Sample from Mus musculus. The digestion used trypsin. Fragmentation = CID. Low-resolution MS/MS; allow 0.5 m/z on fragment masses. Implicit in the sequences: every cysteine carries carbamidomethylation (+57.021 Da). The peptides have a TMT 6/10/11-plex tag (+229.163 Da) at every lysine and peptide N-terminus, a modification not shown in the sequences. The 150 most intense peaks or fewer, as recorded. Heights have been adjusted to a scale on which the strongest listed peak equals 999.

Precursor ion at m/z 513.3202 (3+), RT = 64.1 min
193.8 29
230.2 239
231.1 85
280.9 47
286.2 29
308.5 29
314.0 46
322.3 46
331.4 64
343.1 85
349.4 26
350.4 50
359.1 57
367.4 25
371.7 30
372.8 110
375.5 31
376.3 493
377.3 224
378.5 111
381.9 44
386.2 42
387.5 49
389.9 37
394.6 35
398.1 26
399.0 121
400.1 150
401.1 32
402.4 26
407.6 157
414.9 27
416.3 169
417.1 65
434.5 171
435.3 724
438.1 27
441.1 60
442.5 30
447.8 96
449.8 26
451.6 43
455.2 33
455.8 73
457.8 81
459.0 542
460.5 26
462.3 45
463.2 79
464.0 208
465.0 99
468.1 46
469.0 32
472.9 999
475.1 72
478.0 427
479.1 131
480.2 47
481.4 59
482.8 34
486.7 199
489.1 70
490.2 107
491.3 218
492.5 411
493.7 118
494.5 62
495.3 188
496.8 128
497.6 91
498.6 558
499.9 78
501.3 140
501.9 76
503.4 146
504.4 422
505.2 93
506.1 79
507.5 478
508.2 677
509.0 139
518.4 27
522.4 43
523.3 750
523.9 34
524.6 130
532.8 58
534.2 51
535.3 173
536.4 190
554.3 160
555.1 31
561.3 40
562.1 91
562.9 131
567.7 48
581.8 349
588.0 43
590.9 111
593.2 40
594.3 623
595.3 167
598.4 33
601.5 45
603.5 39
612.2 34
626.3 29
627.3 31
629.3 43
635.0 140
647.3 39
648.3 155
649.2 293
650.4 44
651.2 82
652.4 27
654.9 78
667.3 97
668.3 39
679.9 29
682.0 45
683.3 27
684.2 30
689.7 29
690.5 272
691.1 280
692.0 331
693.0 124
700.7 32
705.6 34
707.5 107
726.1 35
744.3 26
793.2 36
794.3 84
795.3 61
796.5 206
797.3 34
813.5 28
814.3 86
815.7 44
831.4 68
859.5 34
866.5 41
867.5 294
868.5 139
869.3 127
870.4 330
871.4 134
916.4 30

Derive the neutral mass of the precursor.
1536.939 Da, obtained as 3 × (m/z − 1.00728).

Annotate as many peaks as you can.
372.8 (b5^2), 376.3 (y1), 386.2 (b1), 416.3 (b6^2), 472.9 (b7^2), 507.5 (prec-H2O^3), 508.2 (b8^2), 523.3 (y2), 581.8 (b9^2), 594.3 (y3), 595.3 (y3 13C), 707.5 (y4), 744.3 (b5), 831.4 (b6)

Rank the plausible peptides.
{"RISGTSIAFK": "99%"}

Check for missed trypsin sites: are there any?
The peptide has 1, after R1.

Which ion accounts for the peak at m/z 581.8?
m/z 581.8 = b9^2; the first 9 residues (RISGTSIAF), charge 2+.

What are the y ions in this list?
y1, y2, y3 and y4.

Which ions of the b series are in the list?
b1, b5, b6, b7, b8 and b9.